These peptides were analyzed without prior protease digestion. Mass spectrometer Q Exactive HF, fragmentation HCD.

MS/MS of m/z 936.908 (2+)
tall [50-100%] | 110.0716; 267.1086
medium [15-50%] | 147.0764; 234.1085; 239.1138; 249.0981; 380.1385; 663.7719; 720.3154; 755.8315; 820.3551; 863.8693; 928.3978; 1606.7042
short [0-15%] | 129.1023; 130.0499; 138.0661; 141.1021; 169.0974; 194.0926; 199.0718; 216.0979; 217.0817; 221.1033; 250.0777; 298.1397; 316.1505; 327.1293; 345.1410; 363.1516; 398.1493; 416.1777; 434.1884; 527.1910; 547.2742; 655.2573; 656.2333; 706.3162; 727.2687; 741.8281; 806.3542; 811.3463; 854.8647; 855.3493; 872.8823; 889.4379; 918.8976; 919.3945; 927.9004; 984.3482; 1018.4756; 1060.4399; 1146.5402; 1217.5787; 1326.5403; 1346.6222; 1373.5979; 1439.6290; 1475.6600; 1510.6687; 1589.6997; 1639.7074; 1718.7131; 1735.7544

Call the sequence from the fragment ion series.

In neutral form, the 2+ precursor at m/z 936.908 has a mass of 1871.801 Da.

The y ions, taken from the C-terminus, build up from water plus a proton (19.018):
y1 147.0764: +128.0586 = Q
y2 234.1085: +87.0321 = S
y3 363.1516: +129.0431 = E
y4 434.1884: +71.0368 = A
y5 547.2742: +113.0858 = L/I
y 889.4379: +342.1637 = possibly R + W (order not shown)
y 1018.4756: +129.0377 = E
y 1146.5402: +128.0646 = Q
y 1217.5787: +71.0385 = A
y 1346.6222: +129.0435 = E
y 1475.6600: +129.0378 = E
y 1606.7042: +131.0442 = M
y 1735.7544: +129.0502 = E
Spacing between the final y ion and MH+: 137.05 = H

We read the b series from the N-terminus, starting from a proton (1.007):
b2 267.1086: +266.1013 = possibly E + H (order not shown)
b3 398.1493: +131.0407 = M
b4 527.1910: +129.0417 = E
b5 656.2333: +129.0423 = E
b6 727.2687: +71.0354 = A
b 1326.5403: +599.2716 = an unread stretch
b 1439.6290: +113.0887 = L/I
b 1510.6687: +71.0397 = A
b 1639.7074: +129.0387 = E
Delta mass, final b ion to full peptide (MH+ minus water): 215.09 = possibly N + T, or Q + S (order not shown)

These singly charged ions give only part of the sequence: HEMEEAQE(342.1637 Da)LAESQ. L is written for L/I.

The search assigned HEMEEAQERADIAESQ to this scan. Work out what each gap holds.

342.1637: RAD, 342.165 by calculation
The whole peptide comes to 1871.796 Da, against 1871.801 measured.

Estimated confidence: 99%
Peak annotations: 147.0764 y1; 234.1085 y2; 363.1516 y3; 434.1884 y4; 547.2742 y5; 889.4379 y8; 1018.4756 y9; 1146.5402 y10; 1217.5787 y11; 1346.6222 y12; 1475.6600 y13; 1606.7042 y14; 1735.7544 y15; 267.1086 b2; 398.1493 b3; 527.1910 b4; 656.2333 b5; 727.2687 b6; 1326.5403 b11; 663.7719 b11²⁺; 1439.6290 b12; 720.3154 b12²⁺; 1510.6687 b13; 755.8315 b13²⁺; 1639.7074 b14; 820.3551 b14²⁺; 863.8693 b15²⁺; 130.0499 y1-NH3; 216.0979 y2-H2O; 217.0817 y2-NH3; 345.1410 y3-H2O; 416.1777 y4-H2O; 1718.7131 y15-NH3; 249.0981 b2-H2O; 380.1385 b3-H2O; 655.2573 b11-NH3²⁺; 811.3463 b14-H2O²⁺; 854.8647 b15-H2O²⁺; 855.3493 b15-NH3²⁺; 239.1138 a2; 927.9004 p-H2O²⁺; 928.3978 p-NH3²⁺; 110.0716 immonium H